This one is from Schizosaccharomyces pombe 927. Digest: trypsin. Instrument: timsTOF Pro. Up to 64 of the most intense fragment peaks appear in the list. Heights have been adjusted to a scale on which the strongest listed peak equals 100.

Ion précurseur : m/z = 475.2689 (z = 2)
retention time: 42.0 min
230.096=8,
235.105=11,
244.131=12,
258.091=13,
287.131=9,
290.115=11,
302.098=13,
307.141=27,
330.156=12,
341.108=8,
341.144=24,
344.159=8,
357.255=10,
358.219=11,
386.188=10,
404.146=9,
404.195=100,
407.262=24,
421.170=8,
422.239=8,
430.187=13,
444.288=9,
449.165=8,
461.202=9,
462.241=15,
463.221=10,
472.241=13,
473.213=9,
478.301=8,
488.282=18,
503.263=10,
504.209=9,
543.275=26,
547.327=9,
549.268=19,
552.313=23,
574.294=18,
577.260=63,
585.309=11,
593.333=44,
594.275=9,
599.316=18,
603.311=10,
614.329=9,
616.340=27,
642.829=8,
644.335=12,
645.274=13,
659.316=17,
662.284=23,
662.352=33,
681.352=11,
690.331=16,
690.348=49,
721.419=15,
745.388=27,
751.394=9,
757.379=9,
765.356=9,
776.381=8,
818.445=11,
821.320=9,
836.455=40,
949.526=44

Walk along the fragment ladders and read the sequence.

The 2+ precursor at m/z 475.2689 corresponds to a neutral mass of 948.523 Da.

y ladder (C-terminus first), start = water + proton (19.018):
y(n) 407.262: +388.244 = residues left unassigned
y(n) 478.301: +71.039 = A
y(n) 593.333: +115.032 = D
y(n) 721.419: +128.086 = K
y(n) 836.455: +115.036 = D
Last y ion to whole peptide (MH+): 113.08 = L/I

The b series goes from the N-terminus, and its starting value is a proton (1.007):
b(n) 472.241: +471.234 = residues left unassigned
b(n) 543.275: +71.034 = A
b(n) 690.348: +147.073 = F
Step from the final b ion to the whole peptide (MH+ - H2O): 241.17 = a gap, perhaps K + L/I

These steps get as far as LDKDAF[241.17], leaving the gaps open. Mass does not tell L from I, so L stands for either.

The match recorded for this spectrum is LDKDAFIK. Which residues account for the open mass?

241.17 Da is IK, whose residues add up to 241.179.
The peptide's calculated mass is 948.528 Da.

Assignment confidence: 0.99
Explained peaks: y3 = 407.262; b4 = 472.241; y4 = 478.301; b5 = 543.275; y5 = 593.333; a6 = 662.352; b6 = 690.348; y6 = 721.419; y7-H2O = 818.445; y7 = 836.455
Likely also present: GEDFVPC(cam)K, 2+, precursor 476.21. Ions: b3 = 302.098; y2 = 307.141; y3 = 404.195; b4 = 449.165; y4 = 503.263; y6 = 765.356